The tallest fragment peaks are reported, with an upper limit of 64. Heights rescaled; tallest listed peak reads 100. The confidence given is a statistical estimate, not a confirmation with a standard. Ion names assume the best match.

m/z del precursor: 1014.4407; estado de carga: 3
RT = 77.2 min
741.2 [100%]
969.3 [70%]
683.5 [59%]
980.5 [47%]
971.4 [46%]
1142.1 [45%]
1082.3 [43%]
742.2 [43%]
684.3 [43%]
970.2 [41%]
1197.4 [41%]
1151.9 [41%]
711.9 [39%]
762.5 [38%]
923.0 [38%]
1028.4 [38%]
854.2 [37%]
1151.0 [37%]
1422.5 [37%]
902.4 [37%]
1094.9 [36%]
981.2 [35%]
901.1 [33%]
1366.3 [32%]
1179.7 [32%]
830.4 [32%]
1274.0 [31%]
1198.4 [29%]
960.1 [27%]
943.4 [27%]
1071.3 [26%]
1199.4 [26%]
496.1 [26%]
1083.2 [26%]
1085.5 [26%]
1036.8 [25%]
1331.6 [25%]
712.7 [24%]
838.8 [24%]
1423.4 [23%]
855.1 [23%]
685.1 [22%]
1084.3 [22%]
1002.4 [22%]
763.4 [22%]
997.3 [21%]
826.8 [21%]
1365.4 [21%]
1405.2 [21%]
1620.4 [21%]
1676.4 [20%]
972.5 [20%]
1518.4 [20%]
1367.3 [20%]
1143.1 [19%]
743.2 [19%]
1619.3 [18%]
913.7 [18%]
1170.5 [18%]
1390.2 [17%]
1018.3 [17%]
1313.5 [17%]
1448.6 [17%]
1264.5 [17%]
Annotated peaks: y4 496.1, y6 684.3, y7 741.2, y8 854.2, y9 969.3, y10 1082.3, y11 1197.4, y13 1365.4, y13²⁺ 683.5, y14 1422.5, y14²⁺ 711.9, y15²⁺ 762.5, y16²⁺ 826.8, y20²⁺ 1071.3, b6 830.4, b12 1518.4, b14 1676.4, b14²⁺ 838.8, b16²⁺ 923.0, b17²⁺ 980.5, b18²⁺ 1036.8, b19²⁺ 1094.9, b20²⁺ 1151.0, b21²⁺ 1179.7, b23²⁺ 1274.0, b16-H2O²⁺ 913.7, b17-H2O²⁺ 971.4, b19-H2O²⁺ 1085.5, b21-H2O²⁺ 1170.5, b23-H2O²⁺ 1264.5, y6 isotope 685.1, y7 isotope 742.2, y8 isotope 855.1, y9 isotope 970.2, y10 isotope 1083.2, y11 isotope 1198.4, y14 isotope 1423.4
Possible sequences: {"VDWDKWADEDEETGPADLDLGGMDFSK": 0.99}
PTMs: none; Chemical formula: C132H189N31O50S; Theoretical neutral mass: 3040.2920 Da; Error: +2.7 ppm; Matched intensity: 65%; Neutral mass: 3040.300 Da

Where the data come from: Protein cleavage by trypsin. Precursor fragmentation: CID. Fragment tolerance: 0.5 m/z.